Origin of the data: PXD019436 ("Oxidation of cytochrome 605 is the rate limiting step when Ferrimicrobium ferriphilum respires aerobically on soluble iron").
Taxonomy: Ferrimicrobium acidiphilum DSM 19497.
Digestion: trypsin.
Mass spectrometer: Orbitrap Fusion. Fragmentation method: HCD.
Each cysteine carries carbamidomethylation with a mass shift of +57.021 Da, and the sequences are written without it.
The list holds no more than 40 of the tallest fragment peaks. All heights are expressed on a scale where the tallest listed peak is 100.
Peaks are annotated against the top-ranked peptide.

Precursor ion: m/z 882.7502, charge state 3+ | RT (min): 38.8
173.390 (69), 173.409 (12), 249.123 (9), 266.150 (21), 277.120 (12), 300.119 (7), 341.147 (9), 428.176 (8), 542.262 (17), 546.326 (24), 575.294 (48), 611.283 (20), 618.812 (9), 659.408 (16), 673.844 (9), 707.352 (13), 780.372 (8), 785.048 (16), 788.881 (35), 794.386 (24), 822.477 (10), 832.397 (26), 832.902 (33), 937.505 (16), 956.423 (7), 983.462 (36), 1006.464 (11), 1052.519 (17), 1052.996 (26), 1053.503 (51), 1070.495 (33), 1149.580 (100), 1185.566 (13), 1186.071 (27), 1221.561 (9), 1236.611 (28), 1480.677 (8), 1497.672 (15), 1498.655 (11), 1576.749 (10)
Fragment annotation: 546.326 (y5); 659.408 (y6 +I); 822.477 (y7 +Y); 937.505 (y8 +D); 1052.519 (y9 +D); 1149.580 (y10 +P); 575.294 (y10(2+)); 1236.611 (y11 +S); 618.812 (y11(2+)); 1576.749 (y14 +PDQ); 788.881 (y14(2+)); 832.397 (y15(2+) +S); 1052.996 (y19(2+)); 1185.566 (y22(2+) +PPA); 277.120 (b2 +FE); 542.262 (b5 +PPA); 983.462 (b9); 1070.495 (b10 +S); 1497.672 (b14); 673.844 (y12-18(2+)); 780.372 (y14-17(2+)); 249.123 (a2); 266.150 (PPA internal); 300.119 (SPD internal); 341.147 (PDQ internal); 428.176 (SPDQ internal); 832.902 (y15(2+) 13C); 1053.503 (y19(2+) 13C); 1186.071 (y22(2+) 13C)
Leading candidate: FEPPAPTGWSPDQSPDDYISAQLK [good, 90%]
PTMs: none | Theoretical neutral mass: 2645.2286 Da | Matched intensity: 77% | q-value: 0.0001 | Source protein: Protease synthase and sporulation protein PAI 2 (paiB, A0A0D8FRE6) | Protein positions: 133-156 | Organism: Ferrimicrobium acidiphilum